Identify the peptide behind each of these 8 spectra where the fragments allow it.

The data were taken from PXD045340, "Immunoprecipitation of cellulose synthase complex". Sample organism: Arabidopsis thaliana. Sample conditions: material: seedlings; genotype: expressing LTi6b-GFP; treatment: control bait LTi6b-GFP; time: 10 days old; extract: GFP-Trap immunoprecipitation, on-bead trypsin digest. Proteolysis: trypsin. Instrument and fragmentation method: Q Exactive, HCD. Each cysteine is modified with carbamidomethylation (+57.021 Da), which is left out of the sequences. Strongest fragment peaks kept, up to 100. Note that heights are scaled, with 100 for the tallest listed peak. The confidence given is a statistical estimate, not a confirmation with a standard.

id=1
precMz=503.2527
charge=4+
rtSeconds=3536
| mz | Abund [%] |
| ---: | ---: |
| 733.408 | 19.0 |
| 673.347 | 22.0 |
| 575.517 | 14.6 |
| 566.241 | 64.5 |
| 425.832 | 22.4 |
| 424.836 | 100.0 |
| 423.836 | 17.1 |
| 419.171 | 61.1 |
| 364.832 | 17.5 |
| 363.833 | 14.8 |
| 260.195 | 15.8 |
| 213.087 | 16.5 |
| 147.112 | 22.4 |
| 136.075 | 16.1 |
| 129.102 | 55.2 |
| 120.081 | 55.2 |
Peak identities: {"120.081": "immonium F", "129.102": "y_1-H2O", "147.112": "y_1", "213.087": "PD internal", "260.195": "y_2", "419.171": "b_3", "566.241": "b_4", "673.347": "y_12++", "733.408": "y_6"}
Interpretation: RM[Oxidation]DFVPDESAIKTDEIK (90%)
Formula: C86H140N22O31S
Bond coverage: 6 of 16

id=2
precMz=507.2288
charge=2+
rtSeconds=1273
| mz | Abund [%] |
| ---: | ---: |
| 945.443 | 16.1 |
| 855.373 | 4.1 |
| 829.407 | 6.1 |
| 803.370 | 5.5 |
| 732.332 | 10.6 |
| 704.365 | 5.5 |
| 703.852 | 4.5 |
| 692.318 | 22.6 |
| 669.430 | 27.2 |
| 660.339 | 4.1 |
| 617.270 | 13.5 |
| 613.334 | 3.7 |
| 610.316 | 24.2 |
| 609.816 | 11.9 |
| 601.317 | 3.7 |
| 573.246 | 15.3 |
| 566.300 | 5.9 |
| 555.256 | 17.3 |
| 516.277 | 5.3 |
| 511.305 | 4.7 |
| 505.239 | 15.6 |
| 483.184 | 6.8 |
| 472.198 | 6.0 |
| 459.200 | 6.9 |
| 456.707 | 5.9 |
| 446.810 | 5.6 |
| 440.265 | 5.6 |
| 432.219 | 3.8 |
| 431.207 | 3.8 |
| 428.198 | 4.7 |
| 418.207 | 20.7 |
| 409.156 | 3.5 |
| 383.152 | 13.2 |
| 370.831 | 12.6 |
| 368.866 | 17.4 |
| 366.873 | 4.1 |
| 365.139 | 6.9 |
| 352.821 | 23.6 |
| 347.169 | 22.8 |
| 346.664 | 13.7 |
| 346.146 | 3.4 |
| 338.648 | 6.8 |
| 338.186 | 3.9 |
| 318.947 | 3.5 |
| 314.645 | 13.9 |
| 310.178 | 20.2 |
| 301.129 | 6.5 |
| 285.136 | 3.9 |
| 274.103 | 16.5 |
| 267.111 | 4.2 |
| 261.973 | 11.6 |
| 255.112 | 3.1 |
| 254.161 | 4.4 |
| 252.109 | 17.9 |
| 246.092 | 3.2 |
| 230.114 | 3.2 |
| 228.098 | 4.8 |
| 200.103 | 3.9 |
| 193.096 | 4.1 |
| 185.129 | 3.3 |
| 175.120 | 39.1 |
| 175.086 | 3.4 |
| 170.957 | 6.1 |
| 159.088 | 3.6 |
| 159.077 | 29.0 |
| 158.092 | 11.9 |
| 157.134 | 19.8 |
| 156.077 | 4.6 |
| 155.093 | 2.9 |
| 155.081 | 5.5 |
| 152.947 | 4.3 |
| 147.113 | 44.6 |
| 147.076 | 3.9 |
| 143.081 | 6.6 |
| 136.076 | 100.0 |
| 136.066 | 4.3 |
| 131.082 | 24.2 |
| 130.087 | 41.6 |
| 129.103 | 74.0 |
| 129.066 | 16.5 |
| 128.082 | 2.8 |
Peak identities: {"129.103": "y_1-H2O", "130.087": "y_1-NH3", "131.082": "a_2", "136.076": "immonium Y", "147.113": "y_1", "159.077": "b_2", "310.178": "y_2", "346.664": "y_5++", "383.152": "HNM internal", "409.156": "NMY internal", "428.198": "y_6++", "431.207": "a_4", "456.707": "y_7++", "459.200": "b_4", "472.198": "GYHN internal", "555.256": "y_4", "573.246": "b_5", "692.318": "y_5"}
Interpretation: TGYHNMYK (99%)
Formula: C45H64N12O13S
Bond coverage: 7 of 7

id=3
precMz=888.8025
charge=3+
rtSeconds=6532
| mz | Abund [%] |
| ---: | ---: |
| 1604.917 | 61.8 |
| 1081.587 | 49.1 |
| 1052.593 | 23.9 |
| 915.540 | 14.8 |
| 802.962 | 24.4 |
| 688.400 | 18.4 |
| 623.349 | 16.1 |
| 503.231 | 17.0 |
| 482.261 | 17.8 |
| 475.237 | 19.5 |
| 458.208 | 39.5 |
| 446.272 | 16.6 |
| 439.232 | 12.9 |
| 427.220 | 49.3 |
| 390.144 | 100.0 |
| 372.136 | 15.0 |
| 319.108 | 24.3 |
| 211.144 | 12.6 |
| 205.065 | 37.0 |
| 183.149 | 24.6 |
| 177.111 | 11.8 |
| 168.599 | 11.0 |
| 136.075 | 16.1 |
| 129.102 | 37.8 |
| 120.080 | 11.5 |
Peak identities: {"183.149": "LP-CO internal", "205.065": "b_2", "211.144": "LP internal", "319.108": "b_3", "372.136": "b_4-H2O", "390.144": "b_4", "427.220": "PLTD internal", "439.232": "b_5-CH4SO", "446.272": "y_4", "475.237": "a_5", "503.231": "b_5", "688.400": "y_6", "802.962": "y_15++", "915.540": "y_8", "1052.593": "y_9", "1081.587": "y_20++", "1604.917": "y_15"}
Interpretation: M[Oxidation]GNALPLTDMPLGTAIHNIEITLGR (90%)
Formula: C115H194N32O36S2
Bond coverage: 9 of 24

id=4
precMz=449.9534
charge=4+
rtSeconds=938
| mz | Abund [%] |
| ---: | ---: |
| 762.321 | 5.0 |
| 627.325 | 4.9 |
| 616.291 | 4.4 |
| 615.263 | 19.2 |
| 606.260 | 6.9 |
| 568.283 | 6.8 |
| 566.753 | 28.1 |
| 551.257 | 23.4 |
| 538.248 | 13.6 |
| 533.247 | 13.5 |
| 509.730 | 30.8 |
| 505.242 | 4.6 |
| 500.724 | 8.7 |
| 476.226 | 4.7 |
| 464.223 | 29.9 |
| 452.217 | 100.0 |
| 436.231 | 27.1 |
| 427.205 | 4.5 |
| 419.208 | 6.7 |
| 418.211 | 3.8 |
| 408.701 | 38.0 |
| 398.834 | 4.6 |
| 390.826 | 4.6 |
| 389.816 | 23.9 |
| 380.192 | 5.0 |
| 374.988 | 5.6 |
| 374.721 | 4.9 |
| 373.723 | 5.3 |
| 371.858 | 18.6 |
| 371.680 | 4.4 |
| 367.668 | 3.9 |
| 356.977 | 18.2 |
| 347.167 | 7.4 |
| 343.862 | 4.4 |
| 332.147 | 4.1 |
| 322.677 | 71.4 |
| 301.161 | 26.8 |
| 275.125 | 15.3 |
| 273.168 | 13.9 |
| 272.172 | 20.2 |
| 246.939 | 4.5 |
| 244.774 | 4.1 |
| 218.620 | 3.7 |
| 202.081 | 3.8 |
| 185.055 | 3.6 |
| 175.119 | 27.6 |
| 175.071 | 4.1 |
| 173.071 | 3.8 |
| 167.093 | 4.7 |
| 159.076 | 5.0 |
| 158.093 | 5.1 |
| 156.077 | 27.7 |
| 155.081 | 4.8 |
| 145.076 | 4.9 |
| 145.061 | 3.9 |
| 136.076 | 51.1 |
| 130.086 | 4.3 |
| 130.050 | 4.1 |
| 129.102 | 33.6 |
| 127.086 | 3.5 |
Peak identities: {"136.076": "immonium Y", "145.061": "GS internal", "158.093": "y_1-NH3", "175.119": "y_1", "202.081": "SN internal", "272.172": "y_2", "273.168": "a_3", "301.161": "b_3", "322.677": "y_5++", "371.680": "y_6-NH3++", "380.192": "y_6++", "408.701": "y_7++", "436.231": "a_4", "452.217": "y_8++", "464.223": "b_4", "500.724": "y_9-H2O++", "509.730": "y_9++", "533.247": "b_5-H2O", "538.248": "y_10++", "551.257": "b_5", "566.753": "y_11++", "615.263": "y_12-NH3++", "627.325": "y_5-NH3", "762.321": "b_8-NH3"}
Interpretation: RGSYSNGGDSGDSERPR (99%)
Formula: C69H109N27O30
Bond coverage: 12 of 16

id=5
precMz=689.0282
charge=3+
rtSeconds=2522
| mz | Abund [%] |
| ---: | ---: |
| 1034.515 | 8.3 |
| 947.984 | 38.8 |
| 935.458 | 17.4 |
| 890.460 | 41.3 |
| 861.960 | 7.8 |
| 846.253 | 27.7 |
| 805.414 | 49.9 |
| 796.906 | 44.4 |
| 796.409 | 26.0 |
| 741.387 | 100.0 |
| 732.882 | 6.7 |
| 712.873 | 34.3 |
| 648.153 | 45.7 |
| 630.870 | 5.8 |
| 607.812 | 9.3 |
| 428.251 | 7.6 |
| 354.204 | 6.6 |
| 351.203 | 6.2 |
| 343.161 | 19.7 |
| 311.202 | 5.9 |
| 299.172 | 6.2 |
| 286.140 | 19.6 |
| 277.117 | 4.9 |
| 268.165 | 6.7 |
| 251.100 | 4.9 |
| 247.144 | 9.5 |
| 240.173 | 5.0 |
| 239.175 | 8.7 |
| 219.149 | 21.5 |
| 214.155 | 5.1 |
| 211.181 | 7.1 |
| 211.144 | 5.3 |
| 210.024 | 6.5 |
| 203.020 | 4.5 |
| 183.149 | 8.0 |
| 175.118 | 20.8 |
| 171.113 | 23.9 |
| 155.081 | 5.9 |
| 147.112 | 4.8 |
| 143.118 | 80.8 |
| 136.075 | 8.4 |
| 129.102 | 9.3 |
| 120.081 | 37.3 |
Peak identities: {"120.081": "immonium F", "136.075": "immonium Y", "143.118": "a_2", "155.081": "GP internal", "171.113": "b_2", "175.118": "y_1", "183.149": "PI-CO internal", "211.144": "PI internal", "219.149": "VF-CO internal", "247.144": "VF internal", "268.165": "GPI internal", "286.140": "b_3", "299.172": "GLQ internal", "343.161": "b_4", "607.812": "y_10++", "712.873": "y_12++", "732.882": "y_13-NH3++", "741.387": "y_13++", "796.409": "y_14-H2O++", "796.906": "y_14-NH3++", "805.414": "y_14++", "861.960": "y_15++", "890.460": "y_16++", "935.458": "y_8-NH3", "947.984": "y_17++", "1034.515": "y_9-NH3"}
Interpretation: GLDGLQGPIYVGTGCVFRR (45%); alternatively GLDGIQGPIYVGTGCVFRR (45%)

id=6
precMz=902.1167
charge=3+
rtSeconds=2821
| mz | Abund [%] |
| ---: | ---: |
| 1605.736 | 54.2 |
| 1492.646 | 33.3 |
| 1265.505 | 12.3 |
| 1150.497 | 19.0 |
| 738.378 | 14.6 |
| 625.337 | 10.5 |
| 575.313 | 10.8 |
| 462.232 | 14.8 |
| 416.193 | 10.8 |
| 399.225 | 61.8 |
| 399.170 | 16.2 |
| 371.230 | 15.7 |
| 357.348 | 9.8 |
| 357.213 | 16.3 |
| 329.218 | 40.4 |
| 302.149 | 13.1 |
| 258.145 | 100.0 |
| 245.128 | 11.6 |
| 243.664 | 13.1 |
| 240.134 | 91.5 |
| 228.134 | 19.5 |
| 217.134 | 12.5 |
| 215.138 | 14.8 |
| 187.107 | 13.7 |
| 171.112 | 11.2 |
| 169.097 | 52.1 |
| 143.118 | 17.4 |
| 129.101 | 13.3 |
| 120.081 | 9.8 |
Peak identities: {"120.081": "immonium F", "129.101": "y_1-H2O", "143.118": "AV-CO internal", "169.097": "b_2-H2O", "171.112": "AV internal", "187.107": "b_2", "215.138": "LT internal", "217.134": "PF-CO internal", "228.134": "LN internal", "240.134": "b_3-H2O", "245.128": "PF internal", "258.145": "b_3", "302.149": "GPF internal", "329.218": "a_4", "357.213": "b_4", "371.230": "SAVL internal", "416.193": "NGPF internal", "462.232": "y_4", "575.313": "y_5", "738.378": "y_6", "1150.497": "y_9", "1265.505": "y_10", "1492.646": "y_12", "1605.736": "y_13"}
Interpretation: VSAVLTNGPFILNLDCDHYINNSK (90%)
Formula: C119H186N32O38S
Bond coverage: 10 of 23

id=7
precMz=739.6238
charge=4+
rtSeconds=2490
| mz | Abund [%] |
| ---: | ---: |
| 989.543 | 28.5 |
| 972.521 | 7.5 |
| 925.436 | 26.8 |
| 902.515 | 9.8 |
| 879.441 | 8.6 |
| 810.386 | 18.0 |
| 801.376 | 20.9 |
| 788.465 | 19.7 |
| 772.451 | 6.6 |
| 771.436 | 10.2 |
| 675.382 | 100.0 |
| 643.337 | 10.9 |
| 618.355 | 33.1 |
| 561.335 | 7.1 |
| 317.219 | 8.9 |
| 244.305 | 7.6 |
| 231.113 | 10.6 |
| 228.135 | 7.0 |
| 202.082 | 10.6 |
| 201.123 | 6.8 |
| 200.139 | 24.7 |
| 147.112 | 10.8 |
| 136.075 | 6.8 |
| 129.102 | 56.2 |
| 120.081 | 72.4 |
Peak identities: {"120.081": "immonium F", "129.102": "y_1-H2O", "136.075": "immonium Y", "147.112": "y_1", "200.139": "b_2", "201.123": "SL internal", "202.082": "NS internal", "228.135": "NL internal", "317.219": "y_3", "561.335": "y_5", "618.355": "y_6", "643.337": "b_6", "675.382": "y_7", "771.436": "b_7", "788.465": "y_8", "801.376": "b_15-H2O++", "810.386": "b_15++", "902.515": "y_9", "925.436": "b_17-H2O++", "972.521": "y_10-NH3", "989.543": "y_10"}
Interpretation: AKENSLKPEDYEGGTFTVSNLGGPFGIK (90%)
Formula: C132H203N33O44
Bond coverage: 12 of 27

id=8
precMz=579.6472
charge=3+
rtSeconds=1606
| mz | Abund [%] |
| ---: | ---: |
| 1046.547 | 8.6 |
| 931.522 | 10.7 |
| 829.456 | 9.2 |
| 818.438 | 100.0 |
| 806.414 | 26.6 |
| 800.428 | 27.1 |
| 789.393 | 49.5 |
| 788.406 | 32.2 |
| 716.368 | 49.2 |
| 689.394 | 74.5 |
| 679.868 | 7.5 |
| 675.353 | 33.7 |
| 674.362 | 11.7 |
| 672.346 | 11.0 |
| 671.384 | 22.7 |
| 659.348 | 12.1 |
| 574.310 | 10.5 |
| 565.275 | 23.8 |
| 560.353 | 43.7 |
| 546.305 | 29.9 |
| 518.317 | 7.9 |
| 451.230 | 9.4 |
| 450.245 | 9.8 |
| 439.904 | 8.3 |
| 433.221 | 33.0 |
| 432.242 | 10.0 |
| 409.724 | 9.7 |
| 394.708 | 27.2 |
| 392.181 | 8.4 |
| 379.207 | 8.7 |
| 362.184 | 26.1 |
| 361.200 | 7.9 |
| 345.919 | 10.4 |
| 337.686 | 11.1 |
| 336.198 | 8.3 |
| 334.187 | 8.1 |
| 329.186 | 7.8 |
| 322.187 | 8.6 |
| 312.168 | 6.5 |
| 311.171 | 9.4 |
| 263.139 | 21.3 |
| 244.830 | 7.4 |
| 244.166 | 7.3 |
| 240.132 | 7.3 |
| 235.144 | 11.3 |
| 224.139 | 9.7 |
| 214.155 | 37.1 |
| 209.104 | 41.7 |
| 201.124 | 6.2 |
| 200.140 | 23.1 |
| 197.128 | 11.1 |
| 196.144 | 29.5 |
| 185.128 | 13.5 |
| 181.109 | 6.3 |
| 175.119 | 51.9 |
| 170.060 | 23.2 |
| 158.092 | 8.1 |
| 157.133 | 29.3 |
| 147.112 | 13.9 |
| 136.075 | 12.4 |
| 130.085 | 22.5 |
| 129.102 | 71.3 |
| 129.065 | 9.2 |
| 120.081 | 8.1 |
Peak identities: {"129.102": "y_1-H2O", "130.085": "y_1-NH3", "147.112": "y_1", "157.133": "AL-CO internal", "181.109": "HA-CO internal", "185.128": "AL internal", "201.124": "VT internal", "209.104": "HA internal", "214.155": "a_2", "224.139": "b_2-H2O", "322.187": "IHA internal", "336.198": "y_6-H2O++", "337.686": "b_6-H2O++", "361.200": "b_3-H2O", "362.184": "b_3-NH3", "379.207": "b_3", "394.708": "b_7-H2O++", "409.724": "y_7++", "432.242": "b_4-H2O", "433.221": "b_4-NH3", "450.245": "b_4", "451.230": "HALE internal", "546.305": "b_5-NH3", "560.353": "y_5", "671.384": "y_6-H2O", "674.362": "b_6-H2O", "675.353": "b_6-NH3", "679.868": "y_12++", "689.394": "y_6", "788.406": "b_7-H2O", "789.393": "b_7-NH3", "800.428": "y_7-H2O", "806.414": "b_7", "818.438": "y_7", "931.522": "y_8"}
Interpretation: QIHALENIEEGRVTK (99%)
Formula: C74H125N23O25
Bond coverage: 7 of 14